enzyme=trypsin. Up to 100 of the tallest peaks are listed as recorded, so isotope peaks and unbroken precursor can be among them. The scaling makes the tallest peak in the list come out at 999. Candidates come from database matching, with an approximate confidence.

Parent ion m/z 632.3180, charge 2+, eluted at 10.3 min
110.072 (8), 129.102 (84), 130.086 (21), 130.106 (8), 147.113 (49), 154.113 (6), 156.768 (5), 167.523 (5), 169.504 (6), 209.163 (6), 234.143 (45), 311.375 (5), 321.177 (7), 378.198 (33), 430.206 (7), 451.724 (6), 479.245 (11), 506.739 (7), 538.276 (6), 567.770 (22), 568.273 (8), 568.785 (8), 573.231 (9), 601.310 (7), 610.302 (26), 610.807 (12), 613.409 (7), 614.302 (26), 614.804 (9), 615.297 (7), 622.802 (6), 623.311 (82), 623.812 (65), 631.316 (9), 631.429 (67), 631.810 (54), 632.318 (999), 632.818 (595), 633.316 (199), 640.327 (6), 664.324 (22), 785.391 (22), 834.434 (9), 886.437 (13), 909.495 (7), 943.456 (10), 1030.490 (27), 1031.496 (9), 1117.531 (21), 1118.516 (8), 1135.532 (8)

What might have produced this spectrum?
TGRDGIGGATGSSK, secure, 99%

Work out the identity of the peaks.
129.102 is y(1)-H2O, 130.086 is y(1)-NH3, 130.106 is y(1)-H2O iso1, 147.113 is y(1), 234.143 is y(2), 321.177 is y(3), 378.198 is y(4), 430.206 is b(4), 479.245 is y(5), 506.739 is b(12)-H2O++, 623.311 is prec-H2O++, 623.812 is prec-H2O++ iso1, 632.318 is prec++, 632.818 is prec++ iso1, 633.316 is prec++ iso2, 664.324 is y(8), 785.391 is b(9), 834.434 is y(10), 886.437 is b(10), 943.456 is b(11), 1030.490 is b(12), 1031.496 is b(12) iso1, 1117.531 is b(13)

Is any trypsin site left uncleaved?
After R3; 1 in total.